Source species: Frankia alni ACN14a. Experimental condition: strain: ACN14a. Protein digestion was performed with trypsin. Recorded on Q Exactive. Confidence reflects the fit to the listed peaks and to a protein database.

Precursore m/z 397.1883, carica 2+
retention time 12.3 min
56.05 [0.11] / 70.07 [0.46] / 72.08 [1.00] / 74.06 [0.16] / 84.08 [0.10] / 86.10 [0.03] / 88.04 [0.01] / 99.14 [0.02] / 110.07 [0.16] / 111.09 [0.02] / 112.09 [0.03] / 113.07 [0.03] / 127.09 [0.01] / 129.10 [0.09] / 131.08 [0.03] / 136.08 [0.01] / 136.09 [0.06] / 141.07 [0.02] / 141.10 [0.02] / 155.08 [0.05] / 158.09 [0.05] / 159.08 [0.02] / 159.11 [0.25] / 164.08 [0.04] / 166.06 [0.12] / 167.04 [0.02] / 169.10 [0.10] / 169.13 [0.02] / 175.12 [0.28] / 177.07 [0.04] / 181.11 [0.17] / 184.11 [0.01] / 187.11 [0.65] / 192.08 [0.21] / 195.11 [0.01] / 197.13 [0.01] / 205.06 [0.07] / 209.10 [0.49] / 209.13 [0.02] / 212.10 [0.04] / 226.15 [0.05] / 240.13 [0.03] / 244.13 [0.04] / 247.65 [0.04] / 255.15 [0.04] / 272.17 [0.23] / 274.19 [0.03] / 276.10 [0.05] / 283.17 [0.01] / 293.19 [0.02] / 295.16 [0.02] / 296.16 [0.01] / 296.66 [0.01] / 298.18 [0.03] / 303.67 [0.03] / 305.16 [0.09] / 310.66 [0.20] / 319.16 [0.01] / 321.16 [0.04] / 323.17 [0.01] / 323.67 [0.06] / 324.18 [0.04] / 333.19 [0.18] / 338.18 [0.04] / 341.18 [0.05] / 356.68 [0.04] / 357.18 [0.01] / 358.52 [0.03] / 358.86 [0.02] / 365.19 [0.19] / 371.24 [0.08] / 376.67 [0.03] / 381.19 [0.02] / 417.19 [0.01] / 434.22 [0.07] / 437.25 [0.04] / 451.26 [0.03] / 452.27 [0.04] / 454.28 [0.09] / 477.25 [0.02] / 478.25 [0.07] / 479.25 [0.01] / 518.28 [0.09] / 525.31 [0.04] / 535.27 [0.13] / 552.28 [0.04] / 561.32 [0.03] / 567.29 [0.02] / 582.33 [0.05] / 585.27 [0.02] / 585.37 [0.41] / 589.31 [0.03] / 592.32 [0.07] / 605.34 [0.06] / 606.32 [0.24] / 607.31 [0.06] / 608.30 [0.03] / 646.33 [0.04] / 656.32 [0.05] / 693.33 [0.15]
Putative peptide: M[+15.9949]GAM[+15.9949]VPR
Assignment confidence: firm
Explained intensity: 34%; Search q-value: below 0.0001; Organism: Frankia alni; Order not shown by the fragments: none
Peak identities: 175.12 is y1; 272.17 is y2; 371.24 is y3; 518.28 is y4; 589.31 is y5; 295.16 is y5(2+); 646.33 is y6; 323.67 is y6(2+); 205.06 is b2; 276.10 is b3; 158.09 is y1-17; 255.15 is y2-17; 454.28 is y4-64; 525.31 is y5-64; 582.33 is y6-64; 141.07 is b2-64; 212.10 is b3-64; 177.07 is a2; 365.19 is precursor-64(2+); 70.07 is imm(P); 72.08 is imm(V); 112.09 is imm(R-17)